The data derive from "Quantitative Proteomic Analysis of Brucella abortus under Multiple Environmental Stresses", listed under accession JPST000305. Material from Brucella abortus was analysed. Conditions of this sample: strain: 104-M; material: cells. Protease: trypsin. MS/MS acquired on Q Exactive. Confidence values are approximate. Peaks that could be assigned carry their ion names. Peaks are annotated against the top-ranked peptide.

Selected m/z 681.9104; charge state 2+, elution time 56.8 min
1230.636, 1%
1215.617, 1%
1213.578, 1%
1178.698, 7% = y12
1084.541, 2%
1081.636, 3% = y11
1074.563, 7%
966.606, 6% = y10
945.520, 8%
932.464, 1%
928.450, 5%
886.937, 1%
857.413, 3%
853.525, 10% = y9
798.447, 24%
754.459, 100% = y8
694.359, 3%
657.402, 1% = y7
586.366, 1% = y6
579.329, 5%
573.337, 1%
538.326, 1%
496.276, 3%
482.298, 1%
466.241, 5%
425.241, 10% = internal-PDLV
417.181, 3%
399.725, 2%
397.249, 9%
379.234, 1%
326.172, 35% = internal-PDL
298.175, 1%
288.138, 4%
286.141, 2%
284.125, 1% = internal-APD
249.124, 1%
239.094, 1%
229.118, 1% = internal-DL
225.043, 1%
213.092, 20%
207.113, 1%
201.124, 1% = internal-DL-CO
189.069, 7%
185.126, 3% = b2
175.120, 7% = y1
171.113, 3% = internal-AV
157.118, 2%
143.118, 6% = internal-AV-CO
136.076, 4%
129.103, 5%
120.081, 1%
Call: LAPDLVPAAVVAAR
Assignment confidence: very strong
PTMs: none; Theoretical neutral mass: 1361.8031 Da; Backbone bonds with an ion: 8 of 13; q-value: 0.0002; Protein match: HemY N-terminal domain-containing protein (BruAb1_1861, Q57B11); Protein's organism: Brucella abortus; Residues the ladder does not order: L1-A2, A9-A13